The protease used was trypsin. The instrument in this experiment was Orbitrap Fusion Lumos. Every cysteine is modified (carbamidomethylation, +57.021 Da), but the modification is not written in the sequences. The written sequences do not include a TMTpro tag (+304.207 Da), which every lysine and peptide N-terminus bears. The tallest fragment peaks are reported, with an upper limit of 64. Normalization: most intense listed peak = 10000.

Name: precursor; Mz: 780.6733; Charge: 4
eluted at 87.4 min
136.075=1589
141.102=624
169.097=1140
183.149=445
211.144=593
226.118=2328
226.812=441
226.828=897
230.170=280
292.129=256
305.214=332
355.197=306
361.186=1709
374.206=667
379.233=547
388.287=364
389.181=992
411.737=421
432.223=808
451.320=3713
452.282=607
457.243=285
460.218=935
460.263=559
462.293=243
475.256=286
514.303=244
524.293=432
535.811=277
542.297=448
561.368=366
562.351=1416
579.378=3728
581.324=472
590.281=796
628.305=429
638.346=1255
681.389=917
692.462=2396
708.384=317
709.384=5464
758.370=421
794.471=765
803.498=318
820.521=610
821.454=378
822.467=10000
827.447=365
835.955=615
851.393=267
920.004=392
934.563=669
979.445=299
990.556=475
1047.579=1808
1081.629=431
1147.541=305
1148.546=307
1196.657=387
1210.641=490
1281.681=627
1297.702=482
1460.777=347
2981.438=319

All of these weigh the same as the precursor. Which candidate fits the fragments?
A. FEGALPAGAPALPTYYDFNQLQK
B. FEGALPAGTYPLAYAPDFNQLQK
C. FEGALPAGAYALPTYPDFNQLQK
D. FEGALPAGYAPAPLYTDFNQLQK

It is D, FEGALPAGYAPAPLYTDFNQLQK.

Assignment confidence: 0.99
Peaks accounted for:
451.320  y1+
579.378  y2+
692.462  y3+
820.521  y4+
934.563  y5+
1081.629  y6+
1196.657  y7+
1297.702  y8+
1460.777  y9+
835.955  y11++
920.004  y13++
452.282  b1+
581.324  b2+
638.346  b3+
709.384  b4+
822.467  b5+
990.556  b7+
1047.579  b8+
1210.641  b9+
1281.681  b10+
561.368  y2-H2O+
562.351  y2-NH3+
803.498  y4-NH3+
827.447  y11-NH3++
681.389  a4+
794.471  a5+
141.102  internal PA-CO
169.097  internal PA
183.149  internal LP-CO
211.144  internal LP
226.118  internal PAG
292.129  internal AGY
374.206  internal PLY
379.233  internal PAPL
389.181  internal PAGY
460.218  internal PAGYA
475.256  internal PLYT
542.297  internal PAPLY
590.281  internal PLYTD
136.075  immonium Y
305.214  tag ion